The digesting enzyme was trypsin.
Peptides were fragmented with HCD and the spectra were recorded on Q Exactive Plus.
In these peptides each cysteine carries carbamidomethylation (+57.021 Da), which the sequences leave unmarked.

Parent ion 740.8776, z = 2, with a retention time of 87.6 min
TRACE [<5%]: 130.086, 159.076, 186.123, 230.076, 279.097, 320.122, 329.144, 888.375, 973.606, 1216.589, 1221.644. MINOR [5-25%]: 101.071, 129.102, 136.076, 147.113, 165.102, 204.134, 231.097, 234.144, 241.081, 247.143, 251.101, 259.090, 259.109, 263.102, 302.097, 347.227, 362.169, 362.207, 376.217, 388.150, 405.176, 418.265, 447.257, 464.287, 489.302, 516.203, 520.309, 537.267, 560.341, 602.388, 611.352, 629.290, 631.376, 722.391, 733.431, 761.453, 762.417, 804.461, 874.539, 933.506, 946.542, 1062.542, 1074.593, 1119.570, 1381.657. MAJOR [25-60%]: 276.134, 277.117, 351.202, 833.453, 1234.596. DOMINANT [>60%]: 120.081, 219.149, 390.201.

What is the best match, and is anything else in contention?
1. VFDGEEAMLAALSK | fairly confident

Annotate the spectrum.
120.081 [Imm-F], 129.102 [y1-H2O], 130.086 [y1-NH3], 147.113 [y1], 219.149 [a2], 231.097 [int. EE-CO], 234.144 [y2], 241.081 [int. EE-H2O], 247.143 [b2], 259.090 [int. EE], 263.102 [int. FD], 302.097 [int. DGE], 320.122 [int. FDG], 347.227 [y3], 362.169 [b3], 418.265 [y4], 489.302 [y5], 602.388 [y6], 733.431 [y7], 804.461 [y8], 933.506 [y9], 1062.542 [y10], 1119.570 [y11], 1216.589 [y12-H2O], 1234.596 [y12], 1381.657 [y13]